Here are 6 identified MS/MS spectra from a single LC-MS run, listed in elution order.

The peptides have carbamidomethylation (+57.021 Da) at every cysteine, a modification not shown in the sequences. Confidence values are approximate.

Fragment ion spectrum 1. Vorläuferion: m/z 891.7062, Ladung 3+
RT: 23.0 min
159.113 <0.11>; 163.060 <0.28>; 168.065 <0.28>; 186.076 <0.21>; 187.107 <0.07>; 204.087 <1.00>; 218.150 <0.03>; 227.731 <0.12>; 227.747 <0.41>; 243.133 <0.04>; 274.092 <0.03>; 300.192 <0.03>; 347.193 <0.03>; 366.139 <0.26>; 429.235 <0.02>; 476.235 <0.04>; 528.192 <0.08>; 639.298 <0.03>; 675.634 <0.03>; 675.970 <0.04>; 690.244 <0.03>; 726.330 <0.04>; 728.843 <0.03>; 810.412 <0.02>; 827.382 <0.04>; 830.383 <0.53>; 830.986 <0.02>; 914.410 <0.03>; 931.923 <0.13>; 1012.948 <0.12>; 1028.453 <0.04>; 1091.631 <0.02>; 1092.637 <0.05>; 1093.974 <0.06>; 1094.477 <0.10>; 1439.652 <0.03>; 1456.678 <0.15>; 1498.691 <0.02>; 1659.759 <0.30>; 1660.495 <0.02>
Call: SVLENSTSYEEAK plus an N-glycan near 1216 Da; its composition is open
Probability correct: 0.90
Other candidates: n/a
Interpreted peaks:
159.113 <0.11> = a2; 163.060 <0.28> = ?; 168.065 <0.28> = oxonium HexNAc-2H2O; 186.076 <0.21> = oxonium HexNAc-H2O; 187.107 <0.07> = b2; 204.087 <1.00> = oxonium HexNAc; 218.150 <0.03> = y2; 227.731 <0.12> = ?; 227.747 <0.41> = ?; 243.133 <0.04> = int LE; 274.092 <0.03> = ?; 300.192 <0.03> = b3; 347.193 <0.03> = y3; 366.139 <0.26> = oxonium HexHexNAc; 429.235 <0.02> = b4; 476.235 <0.04> = y4; 528.192 <0.08> = oxonium Hex2HexNAc; 639.298 <0.03> = y5; 675.634 <0.03> = Y3+++; 675.970 <0.04> = Y3+++ 13C; 690.244 <0.03> = ?; 726.330 <0.04> = y6; 728.843 <0.03> = Y0++; 810.412 <0.02> = ?; 827.382 <0.04> = y7; 830.383 <0.53> = Y1++; 830.986 <0.02> = ?; 914.410 <0.03> = y8; 931.923 <0.13> = Y2++; 1012.948 <0.12> = Y3++; 1028.453 <0.04> = y9; 1091.631 <0.02> = ?; 1092.637 <0.05> = ?; 1093.974 <0.06> = Y4++; 1094.477 <0.10> = Y4++ 13C; 1439.652 <0.03> = ?; 1456.678 <0.15> = Y0; 1498.691 <0.02> = ?; 1659.759 <0.30> = Y1; 1660.495 <0.02> = ?

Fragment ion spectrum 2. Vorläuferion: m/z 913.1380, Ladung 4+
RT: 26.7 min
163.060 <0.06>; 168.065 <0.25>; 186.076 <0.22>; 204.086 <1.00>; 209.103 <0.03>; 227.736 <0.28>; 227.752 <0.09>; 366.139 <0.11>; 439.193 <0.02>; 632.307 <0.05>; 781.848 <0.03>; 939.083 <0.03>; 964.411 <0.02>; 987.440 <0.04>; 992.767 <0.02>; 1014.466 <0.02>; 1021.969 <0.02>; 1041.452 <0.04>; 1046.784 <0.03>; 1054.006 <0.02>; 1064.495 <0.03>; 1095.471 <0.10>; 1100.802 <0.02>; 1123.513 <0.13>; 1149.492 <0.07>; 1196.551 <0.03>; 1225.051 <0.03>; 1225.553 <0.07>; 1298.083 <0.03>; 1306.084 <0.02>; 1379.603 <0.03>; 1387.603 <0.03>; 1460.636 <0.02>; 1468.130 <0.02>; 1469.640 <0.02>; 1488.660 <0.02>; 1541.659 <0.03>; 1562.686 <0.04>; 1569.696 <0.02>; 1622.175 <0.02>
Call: HAETIYN[Glycan:HexNAc4Hex4Fuc1]ISMNHPQEMK
Probability correct: 0.90
Other candidates: n/a
Share of listed intensity explained: 65%
Interpreted peaks:
163.060 <0.06> = ?; 168.065 <0.25> = oxonium HexNAc-2H2O; 186.076 <0.22> = oxonium HexNAc-H2O; 204.086 <1.00> = oxonium HexNAc; 209.103 <0.03> = b2; 227.736 <0.28> = ?; 227.752 <0.09> = ?; 366.139 <0.11> = oxonium HexHexNAc; 439.193 <0.02> = b4; 632.307 <0.05> = y5; 781.848 <0.03> = ?; 939.083 <0.03> = ?; 964.411 <0.02> = ?; 987.440 <0.04> = ?; 992.767 <0.02> = ?; 1014.466 <0.02> = y8; 1021.969 <0.02> = Y0++; 1041.452 <0.04> = ?; 1046.784 <0.03> = ?; 1054.006 <0.02> = ?; 1064.495 <0.03> = ?; 1095.471 <0.10> = ?; 1100.802 <0.02> = ?; 1123.513 <0.13> = Y1++; 1149.492 <0.07> = ?; 1196.551 <0.03> = y10-H2O; 1225.051 <0.03> = Y2++; 1225.553 <0.07> = Y2++ 13C; 1298.083 <0.03> = Y2+Fuc++; 1306.084 <0.02> = Y3++; 1379.603 <0.03> = ?; 1387.603 <0.03> = ?; 1460.636 <0.02> = ?; 1468.130 <0.02> = Y5++; 1469.640 <0.02> = ?; 1488.660 <0.02> = ?; 1541.659 <0.03> = ?; 1562.686 <0.04> = ?; 1569.696 <0.02> = ?; 1622.175 <0.02> = ?

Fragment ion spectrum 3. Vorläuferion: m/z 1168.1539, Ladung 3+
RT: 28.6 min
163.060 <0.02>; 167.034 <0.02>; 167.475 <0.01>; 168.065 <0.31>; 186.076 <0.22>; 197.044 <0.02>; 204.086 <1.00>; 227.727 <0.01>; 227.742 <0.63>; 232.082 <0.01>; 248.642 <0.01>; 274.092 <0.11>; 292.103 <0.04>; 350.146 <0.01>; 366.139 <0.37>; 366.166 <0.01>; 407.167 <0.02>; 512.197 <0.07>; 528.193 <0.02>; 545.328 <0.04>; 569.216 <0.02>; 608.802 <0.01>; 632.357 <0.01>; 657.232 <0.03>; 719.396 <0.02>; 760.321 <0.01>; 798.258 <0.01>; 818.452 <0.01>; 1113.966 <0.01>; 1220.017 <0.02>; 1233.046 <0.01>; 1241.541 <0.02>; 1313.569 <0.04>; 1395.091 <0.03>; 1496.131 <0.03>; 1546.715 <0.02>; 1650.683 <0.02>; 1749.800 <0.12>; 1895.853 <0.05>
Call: GNYSCFVSSPSITK with an N-glycan of about 1956 Da, composition not settled
Probability correct: 0.90
Other candidates: n/a
Interpreted peaks:
163.060 <0.02> = ?; 167.034 <0.02> = ?; 167.475 <0.01> = ?; 168.065 <0.31> = oxonium HexNAc-2H2O; 186.076 <0.22> = oxonium HexNAc-H2O; 197.044 <0.02> = ?; 204.086 <1.00> = oxonium HexNAc; 227.727 <0.01> = ?; 227.742 <0.63> = ?; 232.082 <0.01> = ?; 248.642 <0.01> = ?; 274.092 <0.11> = ?; 292.103 <0.04> = ?; 350.146 <0.01> = ?; 366.139 <0.37> = oxonium HexHexNAc; 366.166 <0.01> = ?; 407.167 <0.02> = ?; 512.197 <0.07> = oxonium HexHexNAcFuc; 528.193 <0.02> = oxonium Hex2HexNAc; 545.328 <0.04> = y5; 569.216 <0.02> = ?; 608.802 <0.01> = ?; 632.357 <0.01> = y6; 657.232 <0.03> = ?; 719.396 <0.02> = y7; 760.321 <0.01> = ?; 798.258 <0.01> = ?; 818.452 <0.01> = y8; 1113.966 <0.01> = ?; 1220.017 <0.02> = Y5++; 1233.046 <0.01> = ?; 1241.541 <0.02> = ?; 1313.569 <0.04> = ?; 1395.091 <0.03> = ?; 1496.131 <0.03> = ?; 1546.715 <0.02> = Y0; 1650.683 <0.02> = ?; 1749.800 <0.12> = Y1; 1895.853 <0.05> = Y1+Fuc

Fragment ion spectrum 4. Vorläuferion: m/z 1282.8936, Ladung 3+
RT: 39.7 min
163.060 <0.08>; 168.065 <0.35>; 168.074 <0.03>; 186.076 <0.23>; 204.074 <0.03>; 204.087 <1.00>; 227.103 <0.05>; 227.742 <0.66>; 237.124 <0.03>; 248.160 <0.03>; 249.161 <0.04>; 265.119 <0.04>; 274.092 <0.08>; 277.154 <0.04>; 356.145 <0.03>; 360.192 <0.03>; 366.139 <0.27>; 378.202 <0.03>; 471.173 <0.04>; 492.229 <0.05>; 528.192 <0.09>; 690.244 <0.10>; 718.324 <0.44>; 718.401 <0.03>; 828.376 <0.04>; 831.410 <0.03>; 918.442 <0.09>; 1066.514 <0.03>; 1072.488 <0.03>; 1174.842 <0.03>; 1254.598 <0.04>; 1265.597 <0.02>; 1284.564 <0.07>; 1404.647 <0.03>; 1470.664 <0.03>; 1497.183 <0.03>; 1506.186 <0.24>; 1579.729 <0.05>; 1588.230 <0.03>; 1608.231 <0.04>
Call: IYTYADTPNDFQLSN[Glycan:HexNAc2Hex3Fuc1]FSLPEEDTK
Probability correct: 0.90
Other candidates: n/a
Share of listed intensity explained: 70%
Interpreted peaks:
163.060 <0.08> = ?; 168.065 <0.35> = oxonium HexNAc-2H2O; 168.074 <0.03> = ?; 186.076 <0.23> = oxonium HexNAc-H2O; 204.074 <0.03> = ?; 204.087 <1.00> = oxonium HexNAc; 227.103 <0.05> = int PE; 227.742 <0.66> = ?; 237.124 <0.03> = int YT-CO; 248.160 <0.03> = y2; 249.161 <0.04> = a2; 265.119 <0.04> = int YT; 274.092 <0.08> = ?; 277.154 <0.04> = b2; 356.145 <0.03> = int PEE; 360.192 <0.03> = b3-H2O; 366.139 <0.27> = oxonium HexHexNAc; 378.202 <0.03> = b3; 471.173 <0.04> = int PEED; 492.229 <0.05> = y4; 528.192 <0.09> = oxonium Hex2HexNAc; 690.244 <0.10> = ?; 718.324 <0.44> = y6; 718.401 <0.03> = ?; 828.376 <0.04> = b7; 831.410 <0.03> = y7; 918.442 <0.09> = y8; 1066.514 <0.03> = ?; 1072.488 <0.03> = ?; 1174.842 <0.03> = ?; 1254.598 <0.04> = ?; 1265.597 <0.02> = ?; 1284.564 <0.07> = ?; 1404.647 <0.03> = Y0++; 1470.664 <0.03> = ?; 1497.183 <0.03> = ?; 1506.186 <0.24> = Y1++; 1579.729 <0.05> = ?; 1588.230 <0.03> = ?; 1608.231 <0.04> = ?

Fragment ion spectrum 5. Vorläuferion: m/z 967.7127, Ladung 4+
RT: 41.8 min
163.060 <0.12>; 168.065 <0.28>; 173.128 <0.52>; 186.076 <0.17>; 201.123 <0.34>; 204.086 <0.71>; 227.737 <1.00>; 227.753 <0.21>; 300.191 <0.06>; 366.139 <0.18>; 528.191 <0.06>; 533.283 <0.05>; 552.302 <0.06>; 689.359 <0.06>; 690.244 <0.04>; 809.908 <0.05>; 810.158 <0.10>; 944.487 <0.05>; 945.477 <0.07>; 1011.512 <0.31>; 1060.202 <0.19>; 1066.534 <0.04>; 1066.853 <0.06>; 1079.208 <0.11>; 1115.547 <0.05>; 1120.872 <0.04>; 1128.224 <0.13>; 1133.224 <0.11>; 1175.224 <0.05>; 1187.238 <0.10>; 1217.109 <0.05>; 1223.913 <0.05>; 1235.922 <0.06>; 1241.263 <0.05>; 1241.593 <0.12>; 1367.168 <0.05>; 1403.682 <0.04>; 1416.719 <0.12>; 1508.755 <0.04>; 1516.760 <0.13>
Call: TVVTEAGNLLKDN[Glycan:HexNAc2Hex3Fuc1]ATEEEILHYLEK
Probability correct: 0.90
Other candidates: n/a
Share of listed intensity explained: 59%
Interpreted peaks:
163.060 <0.12> = ?; 168.065 <0.28> = oxonium HexNAc-2H2O; 173.128 <0.52> = a2; 186.076 <0.17> = oxonium HexNAc-H2O; 201.123 <0.34> = b2; 204.086 <0.71> = oxonium HexNAc; 227.737 <1.00> = ?; 227.753 <0.21> = ?; 300.191 <0.06> = b3; 366.139 <0.18> = oxonium HexHexNAc; 528.191 <0.06> = oxonium Hex2HexNAc; 533.283 <0.05> = ?; 552.302 <0.06> = y4; 689.359 <0.06> = y5; 690.244 <0.04> = ?; 809.908 <0.05> = ?; 810.158 <0.10> = ?; 944.487 <0.05> = ?; 945.477 <0.07> = ?; 1011.512 <0.31> = Y1+++; 1060.202 <0.19> = Y1+Fuc+++; 1066.534 <0.04> = ?; 1066.853 <0.06> = ?; 1079.208 <0.11> = Y2+++; 1115.547 <0.05> = ?; 1120.872 <0.04> = ?; 1128.224 <0.13> = ?; 1133.224 <0.11> = Y3+++; 1175.224 <0.05> = ?; 1187.238 <0.10> = Y4+++; 1217.109 <0.05> = ?; 1223.913 <0.05> = ?; 1235.922 <0.06> = ?; 1241.263 <0.05> = Y5+++; 1241.593 <0.12> = Y5+++ 13C; 1367.168 <0.05> = ?; 1403.682 <0.04> = ?; 1416.719 <0.12> = ?; 1508.755 <0.04> = ?; 1516.760 <0.13> = Y1++

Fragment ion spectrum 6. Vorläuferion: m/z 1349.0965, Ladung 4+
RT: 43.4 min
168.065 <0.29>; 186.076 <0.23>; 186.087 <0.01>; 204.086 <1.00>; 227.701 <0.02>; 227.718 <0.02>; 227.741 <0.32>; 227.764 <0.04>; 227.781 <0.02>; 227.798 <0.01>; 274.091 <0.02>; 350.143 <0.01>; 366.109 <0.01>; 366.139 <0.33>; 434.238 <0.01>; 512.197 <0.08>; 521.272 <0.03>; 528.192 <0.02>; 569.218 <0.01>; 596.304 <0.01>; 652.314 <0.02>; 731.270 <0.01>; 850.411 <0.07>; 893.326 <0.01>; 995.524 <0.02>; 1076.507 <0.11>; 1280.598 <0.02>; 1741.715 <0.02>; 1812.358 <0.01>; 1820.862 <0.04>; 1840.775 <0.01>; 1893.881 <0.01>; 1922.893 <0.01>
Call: QSIVNATANLGQSVTLVCDADGFPEPTMSWTK, glycosylated (about 1956 Da of glycan, composition uncertain)
Probability correct: 0.90
Other candidates: n/a
Interpreted peaks:
168.065 <0.29> = oxonium HexNAc-2H2O; 186.076 <0.23> = oxonium HexNAc-H2O; 186.087 <0.01> = int NA; 204.086 <1.00> = oxonium HexNAc; 227.701 <0.02> = ?; 227.718 <0.02> = ?; 227.741 <0.32> = ?; 227.764 <0.04> = ?; 227.781 <0.02> = ?; 227.798 <0.01> = ?; 274.091 <0.02> = ?; 350.143 <0.01> = ?; 366.109 <0.01> = ?; 366.139 <0.33> = oxonium HexHexNAc; 434.238 <0.01> = y3; 512.197 <0.08> = oxonium HexHexNAcFuc; 521.272 <0.03> = y4; 528.192 <0.02> = oxonium Hex2HexNAc; 569.218 <0.01> = ?; 596.304 <0.01> = b6-NH3; 652.314 <0.02> = y5; 731.270 <0.01> = ?; 850.411 <0.07> = y7; 893.326 <0.01> = ?; 995.524 <0.02> = b10-NH3; 1076.507 <0.11> = y9; 1280.598 <0.02> = y11; 1741.715 <0.02> = y15; 1812.358 <0.01> = ?; 1820.862 <0.04> = Y1++; 1840.775 <0.01> = y16; 1893.881 <0.01> = Y1+Fuc++; 1922.893 <0.01> = ?

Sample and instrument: Enzyme used for proteolysis: trypsin. MS2 fragmentation method: HCD.